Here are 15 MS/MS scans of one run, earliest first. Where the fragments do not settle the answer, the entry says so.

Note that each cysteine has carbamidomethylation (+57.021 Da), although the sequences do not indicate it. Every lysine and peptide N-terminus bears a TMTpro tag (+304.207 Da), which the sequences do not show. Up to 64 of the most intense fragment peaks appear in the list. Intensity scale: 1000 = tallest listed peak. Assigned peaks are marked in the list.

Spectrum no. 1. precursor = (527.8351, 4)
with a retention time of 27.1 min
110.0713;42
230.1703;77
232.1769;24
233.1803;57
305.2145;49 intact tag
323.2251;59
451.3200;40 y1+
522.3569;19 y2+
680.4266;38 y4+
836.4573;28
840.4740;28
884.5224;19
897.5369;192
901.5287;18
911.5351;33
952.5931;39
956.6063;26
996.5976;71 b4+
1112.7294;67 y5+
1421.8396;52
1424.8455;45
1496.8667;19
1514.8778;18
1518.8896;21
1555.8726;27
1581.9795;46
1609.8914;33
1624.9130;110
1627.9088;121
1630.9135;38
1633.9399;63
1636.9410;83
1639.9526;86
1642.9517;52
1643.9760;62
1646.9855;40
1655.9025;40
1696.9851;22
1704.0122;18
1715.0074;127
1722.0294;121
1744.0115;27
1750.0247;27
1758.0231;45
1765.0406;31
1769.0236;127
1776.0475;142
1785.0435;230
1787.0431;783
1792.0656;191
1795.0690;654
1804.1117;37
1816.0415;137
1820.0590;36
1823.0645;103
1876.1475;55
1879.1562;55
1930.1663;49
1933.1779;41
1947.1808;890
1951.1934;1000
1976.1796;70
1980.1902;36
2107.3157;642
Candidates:
1. GSKN[+0.9840]KGTAK, probability 0.60

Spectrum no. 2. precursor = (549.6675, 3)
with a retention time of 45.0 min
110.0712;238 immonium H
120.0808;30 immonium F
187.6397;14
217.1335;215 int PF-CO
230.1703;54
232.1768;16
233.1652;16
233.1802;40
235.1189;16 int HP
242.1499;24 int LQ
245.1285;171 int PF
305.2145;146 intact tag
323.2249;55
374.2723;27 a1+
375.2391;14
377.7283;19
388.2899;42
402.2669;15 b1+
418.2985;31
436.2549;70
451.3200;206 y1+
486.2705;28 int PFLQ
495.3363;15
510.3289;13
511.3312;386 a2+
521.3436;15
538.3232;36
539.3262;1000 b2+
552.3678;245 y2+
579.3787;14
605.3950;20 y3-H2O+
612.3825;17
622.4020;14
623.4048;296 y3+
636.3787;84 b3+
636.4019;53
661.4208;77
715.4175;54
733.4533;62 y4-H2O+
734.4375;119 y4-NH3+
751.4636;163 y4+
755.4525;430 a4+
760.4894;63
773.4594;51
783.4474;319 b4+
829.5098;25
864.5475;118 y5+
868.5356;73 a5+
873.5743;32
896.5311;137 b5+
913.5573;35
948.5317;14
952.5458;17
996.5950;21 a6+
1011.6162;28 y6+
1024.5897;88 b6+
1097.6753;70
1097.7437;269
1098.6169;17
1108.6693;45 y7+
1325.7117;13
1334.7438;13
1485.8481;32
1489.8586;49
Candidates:
1. PHPFLQATK, probability 0.99
Modified residues: only the fixed ones; Calculated mass: 1645.9801 Da; Protein match: Rho GTPase-activating protein 39 (Arhgap39, A6HSD4); Protein positions: 351-359; Organism: Rattus norvegicus; Residues whose order the peaks leave open: none

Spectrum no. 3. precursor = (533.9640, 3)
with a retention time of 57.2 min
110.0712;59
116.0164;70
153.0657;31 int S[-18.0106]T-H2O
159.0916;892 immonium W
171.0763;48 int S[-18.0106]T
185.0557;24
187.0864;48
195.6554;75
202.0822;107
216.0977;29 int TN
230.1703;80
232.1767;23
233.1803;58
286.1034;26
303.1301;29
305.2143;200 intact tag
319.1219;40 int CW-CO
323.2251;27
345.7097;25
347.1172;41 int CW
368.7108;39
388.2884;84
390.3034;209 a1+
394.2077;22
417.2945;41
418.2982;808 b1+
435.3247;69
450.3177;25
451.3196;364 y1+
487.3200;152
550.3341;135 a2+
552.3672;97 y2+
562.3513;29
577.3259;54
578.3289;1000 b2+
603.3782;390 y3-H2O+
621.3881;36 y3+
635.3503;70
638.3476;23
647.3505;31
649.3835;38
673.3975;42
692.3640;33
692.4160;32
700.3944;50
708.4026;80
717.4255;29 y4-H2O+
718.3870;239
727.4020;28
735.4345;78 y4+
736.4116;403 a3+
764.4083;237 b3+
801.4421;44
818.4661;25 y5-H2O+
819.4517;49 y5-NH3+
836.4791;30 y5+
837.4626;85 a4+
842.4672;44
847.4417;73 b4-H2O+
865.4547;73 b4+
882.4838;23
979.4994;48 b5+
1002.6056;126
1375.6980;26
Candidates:
1. ICWTNS[-18.0106]TK, probability 0.90
Modified residues: dehydration on S6; Calculated mass: 1598.8736 Da; Protein match: Amine oxidase [flavin-containing] B (Maob, P19643); Protein positions: 155-162; Organism: Rattus norvegicus; Residues whose order the peaks leave open: none

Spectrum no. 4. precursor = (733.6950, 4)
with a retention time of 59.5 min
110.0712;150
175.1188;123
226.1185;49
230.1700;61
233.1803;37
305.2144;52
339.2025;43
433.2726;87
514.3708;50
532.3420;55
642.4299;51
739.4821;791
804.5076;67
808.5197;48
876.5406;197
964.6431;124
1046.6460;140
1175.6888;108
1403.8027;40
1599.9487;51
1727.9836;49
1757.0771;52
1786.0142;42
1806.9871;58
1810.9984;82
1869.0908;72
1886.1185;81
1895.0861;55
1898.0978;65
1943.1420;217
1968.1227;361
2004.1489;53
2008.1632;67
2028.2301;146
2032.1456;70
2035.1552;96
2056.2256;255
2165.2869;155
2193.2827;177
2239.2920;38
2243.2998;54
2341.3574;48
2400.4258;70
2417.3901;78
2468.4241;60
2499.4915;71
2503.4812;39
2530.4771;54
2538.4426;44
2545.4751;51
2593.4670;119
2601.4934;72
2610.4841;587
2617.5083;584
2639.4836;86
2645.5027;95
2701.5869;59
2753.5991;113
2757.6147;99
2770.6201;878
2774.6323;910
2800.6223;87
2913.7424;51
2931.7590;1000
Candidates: none found

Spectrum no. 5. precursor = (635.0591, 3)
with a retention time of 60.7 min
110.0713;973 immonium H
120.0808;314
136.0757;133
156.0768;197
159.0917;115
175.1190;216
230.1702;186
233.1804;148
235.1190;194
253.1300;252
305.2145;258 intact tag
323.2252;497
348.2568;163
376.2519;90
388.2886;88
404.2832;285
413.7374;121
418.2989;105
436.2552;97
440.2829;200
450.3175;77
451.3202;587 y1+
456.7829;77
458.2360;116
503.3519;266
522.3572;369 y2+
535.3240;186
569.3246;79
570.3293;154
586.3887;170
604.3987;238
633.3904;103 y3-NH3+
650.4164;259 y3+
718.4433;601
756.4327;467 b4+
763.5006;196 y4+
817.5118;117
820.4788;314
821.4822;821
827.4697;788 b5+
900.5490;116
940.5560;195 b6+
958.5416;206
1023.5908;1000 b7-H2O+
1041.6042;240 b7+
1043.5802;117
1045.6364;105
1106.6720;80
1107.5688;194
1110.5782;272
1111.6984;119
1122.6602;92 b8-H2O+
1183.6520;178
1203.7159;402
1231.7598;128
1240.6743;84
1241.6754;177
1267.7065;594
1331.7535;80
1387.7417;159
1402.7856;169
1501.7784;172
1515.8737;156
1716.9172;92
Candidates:
1. HSLNAITVLQAK, probability 0.99
Modified residues: only the fixed ones; Calculated mass: 1902.1548 Da; Protein match: RCG59981 (Elfn2, A6HSL8); Protein positions: 233-244; Organism: Rattus norvegicus; Peptide ends: one end was not made by the enzyme; Residues whose order the peaks leave open: H1-N4

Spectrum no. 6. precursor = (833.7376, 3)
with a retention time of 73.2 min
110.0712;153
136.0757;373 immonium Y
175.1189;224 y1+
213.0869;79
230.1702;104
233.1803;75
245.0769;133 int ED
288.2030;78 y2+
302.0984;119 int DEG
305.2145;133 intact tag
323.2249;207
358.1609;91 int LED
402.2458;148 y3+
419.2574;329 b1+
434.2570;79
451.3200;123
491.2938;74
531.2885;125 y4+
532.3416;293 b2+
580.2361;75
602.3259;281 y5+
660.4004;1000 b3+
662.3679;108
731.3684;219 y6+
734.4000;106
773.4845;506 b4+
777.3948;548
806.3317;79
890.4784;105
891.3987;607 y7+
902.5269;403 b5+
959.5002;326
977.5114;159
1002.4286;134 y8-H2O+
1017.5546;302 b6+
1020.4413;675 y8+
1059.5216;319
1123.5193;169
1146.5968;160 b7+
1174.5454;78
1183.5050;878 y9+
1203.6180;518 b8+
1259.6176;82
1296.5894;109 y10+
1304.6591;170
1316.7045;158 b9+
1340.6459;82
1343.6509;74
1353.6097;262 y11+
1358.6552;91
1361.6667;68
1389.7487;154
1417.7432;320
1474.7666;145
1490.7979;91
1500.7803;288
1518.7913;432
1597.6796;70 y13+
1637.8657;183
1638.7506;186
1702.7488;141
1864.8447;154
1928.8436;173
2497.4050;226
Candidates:
1. NIQLEDEGLYECEAENIR, probability 0.99
Modified residues: only the fixed ones; Calculated mass: 2498.1920 Da; Protein match: Contactin-1 (Cntn1, Q63198); Protein positions: 299-316; Organism: Rattus norvegicus; Peptide ends: one end was not made by the enzyme; Residues whose order the peaks leave open: none

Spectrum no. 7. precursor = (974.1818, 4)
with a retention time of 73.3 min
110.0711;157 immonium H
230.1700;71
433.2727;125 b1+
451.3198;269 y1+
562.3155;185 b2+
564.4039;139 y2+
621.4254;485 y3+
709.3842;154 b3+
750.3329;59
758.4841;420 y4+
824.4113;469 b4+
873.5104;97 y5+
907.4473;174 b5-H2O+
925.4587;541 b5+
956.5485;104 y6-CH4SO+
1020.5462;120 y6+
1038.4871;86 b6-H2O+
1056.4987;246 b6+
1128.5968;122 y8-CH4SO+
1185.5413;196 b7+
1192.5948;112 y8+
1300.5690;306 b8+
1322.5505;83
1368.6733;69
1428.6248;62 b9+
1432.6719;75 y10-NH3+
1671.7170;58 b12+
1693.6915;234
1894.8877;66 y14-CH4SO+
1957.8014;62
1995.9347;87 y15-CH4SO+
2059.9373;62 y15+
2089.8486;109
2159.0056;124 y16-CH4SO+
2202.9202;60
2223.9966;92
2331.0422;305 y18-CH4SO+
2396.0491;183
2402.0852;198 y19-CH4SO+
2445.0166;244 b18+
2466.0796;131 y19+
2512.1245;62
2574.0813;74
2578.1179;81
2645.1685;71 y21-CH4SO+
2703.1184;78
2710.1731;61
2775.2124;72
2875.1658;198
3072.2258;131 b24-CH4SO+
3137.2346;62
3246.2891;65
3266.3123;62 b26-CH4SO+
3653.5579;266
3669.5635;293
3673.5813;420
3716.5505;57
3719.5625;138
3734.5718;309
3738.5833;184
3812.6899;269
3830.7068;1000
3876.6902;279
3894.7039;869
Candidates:
1. QEFDTMEDQAGDYTMLQDQEGDM[+15.9949]DHGLK, carrying a sodium ion in place of a proton (+21.982 Da) at an undetermined site, probability 0.90

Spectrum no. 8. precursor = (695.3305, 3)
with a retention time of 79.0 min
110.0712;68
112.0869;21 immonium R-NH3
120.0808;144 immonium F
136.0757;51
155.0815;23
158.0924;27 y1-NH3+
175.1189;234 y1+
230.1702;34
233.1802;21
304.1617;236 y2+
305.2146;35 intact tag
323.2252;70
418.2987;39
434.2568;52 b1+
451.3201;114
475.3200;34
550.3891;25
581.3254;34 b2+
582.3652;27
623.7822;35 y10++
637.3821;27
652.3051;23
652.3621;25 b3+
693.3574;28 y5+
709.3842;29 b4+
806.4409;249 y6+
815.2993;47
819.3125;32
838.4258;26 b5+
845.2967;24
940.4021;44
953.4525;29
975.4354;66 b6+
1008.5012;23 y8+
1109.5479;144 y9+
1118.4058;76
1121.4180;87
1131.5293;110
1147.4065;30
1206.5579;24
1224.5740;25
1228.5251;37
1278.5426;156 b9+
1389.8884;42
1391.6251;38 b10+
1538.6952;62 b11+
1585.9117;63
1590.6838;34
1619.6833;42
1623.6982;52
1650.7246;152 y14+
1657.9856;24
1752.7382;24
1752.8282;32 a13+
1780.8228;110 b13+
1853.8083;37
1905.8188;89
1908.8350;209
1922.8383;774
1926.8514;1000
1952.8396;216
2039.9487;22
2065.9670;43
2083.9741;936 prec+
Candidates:
1. EFAGEDTSDLFLEER and a sodium ion in place of a proton (+21.982 Da), position not fixed by the fragments, probability 0.90

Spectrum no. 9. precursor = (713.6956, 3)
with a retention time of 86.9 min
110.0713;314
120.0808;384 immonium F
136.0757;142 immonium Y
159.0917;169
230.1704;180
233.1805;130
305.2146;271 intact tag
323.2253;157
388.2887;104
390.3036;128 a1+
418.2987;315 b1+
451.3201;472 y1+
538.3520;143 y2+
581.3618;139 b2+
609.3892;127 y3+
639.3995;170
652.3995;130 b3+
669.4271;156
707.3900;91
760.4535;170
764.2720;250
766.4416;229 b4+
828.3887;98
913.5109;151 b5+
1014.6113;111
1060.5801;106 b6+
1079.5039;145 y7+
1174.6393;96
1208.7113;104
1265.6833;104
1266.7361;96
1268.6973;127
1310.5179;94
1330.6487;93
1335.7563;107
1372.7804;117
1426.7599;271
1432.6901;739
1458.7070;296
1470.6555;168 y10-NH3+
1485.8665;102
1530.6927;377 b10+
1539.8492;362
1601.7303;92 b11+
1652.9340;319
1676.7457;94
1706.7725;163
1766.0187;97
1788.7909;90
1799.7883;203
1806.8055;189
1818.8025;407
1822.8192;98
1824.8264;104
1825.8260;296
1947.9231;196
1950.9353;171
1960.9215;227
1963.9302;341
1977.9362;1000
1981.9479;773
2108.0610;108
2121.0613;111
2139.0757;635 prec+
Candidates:
1. IYANFFPYGDASK with a calcium ion in place of two protons (+37.947 Da); the site is not settled, probability 0.90

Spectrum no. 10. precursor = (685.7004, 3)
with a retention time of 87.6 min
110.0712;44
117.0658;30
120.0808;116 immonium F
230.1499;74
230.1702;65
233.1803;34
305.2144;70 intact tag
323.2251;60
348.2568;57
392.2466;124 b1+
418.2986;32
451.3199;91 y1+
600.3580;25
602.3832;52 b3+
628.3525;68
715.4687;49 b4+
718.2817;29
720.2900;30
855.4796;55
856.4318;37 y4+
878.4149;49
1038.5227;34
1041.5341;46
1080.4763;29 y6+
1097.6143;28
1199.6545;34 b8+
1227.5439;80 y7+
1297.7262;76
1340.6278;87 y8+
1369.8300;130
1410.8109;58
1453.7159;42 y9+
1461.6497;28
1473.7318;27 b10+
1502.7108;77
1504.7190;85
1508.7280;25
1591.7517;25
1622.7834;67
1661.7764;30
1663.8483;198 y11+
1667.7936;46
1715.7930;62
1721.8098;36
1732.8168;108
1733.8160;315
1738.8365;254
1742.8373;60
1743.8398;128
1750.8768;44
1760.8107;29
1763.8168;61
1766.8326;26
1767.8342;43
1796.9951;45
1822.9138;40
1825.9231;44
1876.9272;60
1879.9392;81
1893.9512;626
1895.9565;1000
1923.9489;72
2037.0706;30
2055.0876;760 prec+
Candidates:
1. SPLIIFSDCNMK + a sodium ion in place of a proton (+21.982 Da) (site open), probability 0.90
Protein match: 4-trimethylaminobutyraldehyde dehydrogenase (Aldh9a1, Q9JLJ3); Protein positions: 259-270; Organism: Rattus norvegicus

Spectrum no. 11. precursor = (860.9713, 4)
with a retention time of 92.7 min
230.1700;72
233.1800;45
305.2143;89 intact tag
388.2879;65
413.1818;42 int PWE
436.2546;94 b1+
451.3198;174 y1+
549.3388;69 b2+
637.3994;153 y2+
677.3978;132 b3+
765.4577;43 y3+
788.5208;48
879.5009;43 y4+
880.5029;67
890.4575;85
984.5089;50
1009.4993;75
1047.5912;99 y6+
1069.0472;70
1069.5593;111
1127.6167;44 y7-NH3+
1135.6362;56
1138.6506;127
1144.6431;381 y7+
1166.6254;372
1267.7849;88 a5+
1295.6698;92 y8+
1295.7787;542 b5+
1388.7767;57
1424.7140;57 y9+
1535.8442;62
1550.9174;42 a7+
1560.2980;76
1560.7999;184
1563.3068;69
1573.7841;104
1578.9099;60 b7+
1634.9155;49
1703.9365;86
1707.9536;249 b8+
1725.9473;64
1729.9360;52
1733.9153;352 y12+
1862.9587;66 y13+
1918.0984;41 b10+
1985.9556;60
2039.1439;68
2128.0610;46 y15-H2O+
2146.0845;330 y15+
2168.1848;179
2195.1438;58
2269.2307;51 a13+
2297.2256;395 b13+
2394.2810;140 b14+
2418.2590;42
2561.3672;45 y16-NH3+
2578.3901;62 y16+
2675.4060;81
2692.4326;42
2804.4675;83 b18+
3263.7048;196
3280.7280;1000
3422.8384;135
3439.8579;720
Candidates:
1. MLQWKPWEPLVEEPPANQWK and a sodium ion in place of a proton (+21.982 Da), position not fixed by the fragments, probability 0.90
Protein match: NADH dehydrogenase [ubiquinone] 1 alpha subcomplex subunit 5 (Ndufa5, Q63362); Protein positions: 94-113; Organism: Rattus norvegicus

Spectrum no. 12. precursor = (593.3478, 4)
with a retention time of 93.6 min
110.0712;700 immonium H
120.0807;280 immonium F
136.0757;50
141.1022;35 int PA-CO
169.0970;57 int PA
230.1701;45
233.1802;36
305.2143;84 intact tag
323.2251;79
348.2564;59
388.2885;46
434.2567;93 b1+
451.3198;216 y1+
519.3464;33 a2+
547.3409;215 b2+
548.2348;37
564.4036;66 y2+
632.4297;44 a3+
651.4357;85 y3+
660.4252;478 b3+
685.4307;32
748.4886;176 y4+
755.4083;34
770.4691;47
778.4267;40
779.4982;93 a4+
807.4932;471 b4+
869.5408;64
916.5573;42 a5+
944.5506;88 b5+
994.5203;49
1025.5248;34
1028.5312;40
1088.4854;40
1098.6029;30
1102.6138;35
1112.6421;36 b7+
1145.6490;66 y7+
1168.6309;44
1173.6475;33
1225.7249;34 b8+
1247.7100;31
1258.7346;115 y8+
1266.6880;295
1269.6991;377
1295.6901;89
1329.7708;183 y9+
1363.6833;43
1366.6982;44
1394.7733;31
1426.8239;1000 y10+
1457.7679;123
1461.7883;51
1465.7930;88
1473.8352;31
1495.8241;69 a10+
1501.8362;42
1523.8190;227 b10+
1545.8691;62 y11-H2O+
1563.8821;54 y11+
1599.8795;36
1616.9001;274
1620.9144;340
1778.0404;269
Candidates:
1. ELLFHPALFEVPSLK + a sodium ion in place of a proton (+21.982 Da) (site open), probability 0.90
Protein match: Nuclear receptor-binding protein (Nrbp1, A0A8I6GAD6); Protein positions: 358-372; Organism: Rattus norvegicus

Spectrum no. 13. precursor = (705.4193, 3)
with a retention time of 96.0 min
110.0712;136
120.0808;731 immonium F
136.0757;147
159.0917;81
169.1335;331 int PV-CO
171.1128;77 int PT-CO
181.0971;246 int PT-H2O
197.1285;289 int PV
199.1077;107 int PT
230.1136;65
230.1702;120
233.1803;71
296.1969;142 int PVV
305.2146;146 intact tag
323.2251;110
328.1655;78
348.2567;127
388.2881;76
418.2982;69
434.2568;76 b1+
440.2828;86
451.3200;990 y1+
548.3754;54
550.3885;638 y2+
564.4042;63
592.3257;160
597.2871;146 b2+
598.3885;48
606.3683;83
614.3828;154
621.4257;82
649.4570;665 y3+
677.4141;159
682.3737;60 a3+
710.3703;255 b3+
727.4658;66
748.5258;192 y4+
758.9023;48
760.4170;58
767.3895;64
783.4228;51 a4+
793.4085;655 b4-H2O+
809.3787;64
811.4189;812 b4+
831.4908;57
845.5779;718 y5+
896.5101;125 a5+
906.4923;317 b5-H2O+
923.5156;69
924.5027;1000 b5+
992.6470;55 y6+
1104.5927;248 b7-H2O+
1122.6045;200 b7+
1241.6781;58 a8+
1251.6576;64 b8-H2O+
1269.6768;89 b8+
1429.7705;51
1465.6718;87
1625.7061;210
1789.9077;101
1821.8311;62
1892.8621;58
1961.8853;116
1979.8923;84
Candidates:
1. EM[+31.9898]LTLPTFPVVVK, probability 0.90
Modified residues: dioxidation on M2; Calculated mass: 2113.2354 Da; Protein match: Synapsin-2 (Syn2, Q63537); Protein positions: 258-270; Organism: Rattus norvegicus; Residues whose order the peaks leave open: P6-T7

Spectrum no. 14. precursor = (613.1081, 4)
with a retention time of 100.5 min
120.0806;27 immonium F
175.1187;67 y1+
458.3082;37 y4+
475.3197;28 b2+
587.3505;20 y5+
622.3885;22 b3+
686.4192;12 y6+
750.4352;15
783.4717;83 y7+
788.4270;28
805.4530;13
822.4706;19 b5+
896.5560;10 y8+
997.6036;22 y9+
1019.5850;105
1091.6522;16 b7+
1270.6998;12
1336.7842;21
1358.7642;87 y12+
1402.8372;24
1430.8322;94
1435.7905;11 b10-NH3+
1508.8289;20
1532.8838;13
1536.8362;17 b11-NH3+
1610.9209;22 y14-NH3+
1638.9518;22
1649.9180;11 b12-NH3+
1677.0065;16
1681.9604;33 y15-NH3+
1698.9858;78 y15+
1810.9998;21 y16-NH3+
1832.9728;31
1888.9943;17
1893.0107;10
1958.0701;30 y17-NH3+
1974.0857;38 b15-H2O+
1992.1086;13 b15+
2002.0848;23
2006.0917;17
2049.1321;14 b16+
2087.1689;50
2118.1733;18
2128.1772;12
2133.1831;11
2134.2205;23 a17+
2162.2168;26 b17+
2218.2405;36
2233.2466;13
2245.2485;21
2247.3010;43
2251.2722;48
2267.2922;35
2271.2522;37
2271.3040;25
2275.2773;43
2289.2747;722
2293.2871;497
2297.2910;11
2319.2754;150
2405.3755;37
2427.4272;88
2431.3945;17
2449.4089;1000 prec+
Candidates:
1. GIFEALRPLETLPVEGLIR and a sodium ion in place of a proton (+21.982 Da), position not fixed by the fragments, probability 0.90

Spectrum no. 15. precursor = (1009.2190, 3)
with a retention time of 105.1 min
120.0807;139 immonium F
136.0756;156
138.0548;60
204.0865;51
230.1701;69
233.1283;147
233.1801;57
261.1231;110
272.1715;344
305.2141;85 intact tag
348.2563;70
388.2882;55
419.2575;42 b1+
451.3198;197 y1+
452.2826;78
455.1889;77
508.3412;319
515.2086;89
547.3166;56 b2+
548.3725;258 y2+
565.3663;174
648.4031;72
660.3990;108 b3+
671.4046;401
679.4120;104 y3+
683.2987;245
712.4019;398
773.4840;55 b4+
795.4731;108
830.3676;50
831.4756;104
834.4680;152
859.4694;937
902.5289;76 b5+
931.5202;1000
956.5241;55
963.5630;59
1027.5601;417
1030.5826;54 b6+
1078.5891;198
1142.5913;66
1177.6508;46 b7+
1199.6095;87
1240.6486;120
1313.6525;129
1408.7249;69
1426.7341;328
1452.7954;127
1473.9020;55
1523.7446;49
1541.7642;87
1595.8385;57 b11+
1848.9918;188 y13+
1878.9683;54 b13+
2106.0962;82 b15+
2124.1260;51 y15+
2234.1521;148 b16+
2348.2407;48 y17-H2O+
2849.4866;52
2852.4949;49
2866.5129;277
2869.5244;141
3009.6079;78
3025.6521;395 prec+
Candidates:
1. NQLLEQFPGIEPWLNQIMPK and a sodium ion in place of a proton (+21.982 Da), position not fixed by the fragments, probability 0.90
Protein match: Malignant T-cell-amplified sequence 1 (Mcts1, Q4G009); Protein positions: 28-47; Organism: Rattus norvegicus

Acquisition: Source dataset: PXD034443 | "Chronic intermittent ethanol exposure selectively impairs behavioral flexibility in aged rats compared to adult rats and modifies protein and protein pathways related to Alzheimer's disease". Sample from Rattus norvegicus. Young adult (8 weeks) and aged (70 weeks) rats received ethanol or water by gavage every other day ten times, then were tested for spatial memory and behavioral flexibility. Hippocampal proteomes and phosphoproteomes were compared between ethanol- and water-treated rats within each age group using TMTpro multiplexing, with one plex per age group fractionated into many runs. Recorded for this sample: material: hippocampus; time: aged (70 weeks old at start); tmt mix: ethanol gavage and water gavage rats; fraction: 5. The protein sample was treated with trypsin for digestion. Acquisition was done on Q Exactive HF.